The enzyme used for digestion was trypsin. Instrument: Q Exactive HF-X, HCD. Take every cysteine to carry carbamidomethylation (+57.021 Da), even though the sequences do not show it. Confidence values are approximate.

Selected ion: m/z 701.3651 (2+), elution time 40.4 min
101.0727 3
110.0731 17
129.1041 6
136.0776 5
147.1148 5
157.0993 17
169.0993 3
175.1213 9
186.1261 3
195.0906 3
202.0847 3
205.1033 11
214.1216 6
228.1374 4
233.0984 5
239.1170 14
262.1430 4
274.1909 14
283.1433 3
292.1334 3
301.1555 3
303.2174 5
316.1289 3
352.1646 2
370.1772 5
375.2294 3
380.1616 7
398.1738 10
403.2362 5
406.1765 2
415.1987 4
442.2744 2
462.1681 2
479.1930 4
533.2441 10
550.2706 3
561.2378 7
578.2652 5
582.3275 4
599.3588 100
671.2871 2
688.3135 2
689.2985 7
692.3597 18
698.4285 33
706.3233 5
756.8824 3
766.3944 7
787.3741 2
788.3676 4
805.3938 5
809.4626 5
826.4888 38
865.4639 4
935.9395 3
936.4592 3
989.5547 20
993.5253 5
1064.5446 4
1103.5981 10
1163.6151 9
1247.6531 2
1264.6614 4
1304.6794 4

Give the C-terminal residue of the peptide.
It is lysine (K).

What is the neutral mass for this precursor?
1400.716 Da, obtained as 2 × (m/z − 1.00728).

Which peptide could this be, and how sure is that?
HTVGASEMTLLDK
Posterior probability: 0.99
Next best: none in contention

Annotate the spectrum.
110.0731 (imm H); 129.1041 (y1-H2O); 147.1148 (y1); 239.1170 (b2); 262.1430 (y2); 375.2294 (y3); 692.3597 (prec-H2O(2+)); 1064.5446 (y10); 1163.6151 (y11); 1264.6614 (y12)

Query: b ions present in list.
b2.

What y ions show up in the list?
y1, y2, y3, y10, y11 and y12.

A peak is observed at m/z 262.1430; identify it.
Assignment for m/z 262.1430: y2, i.e. the last 2 residues (DK), charge 1+.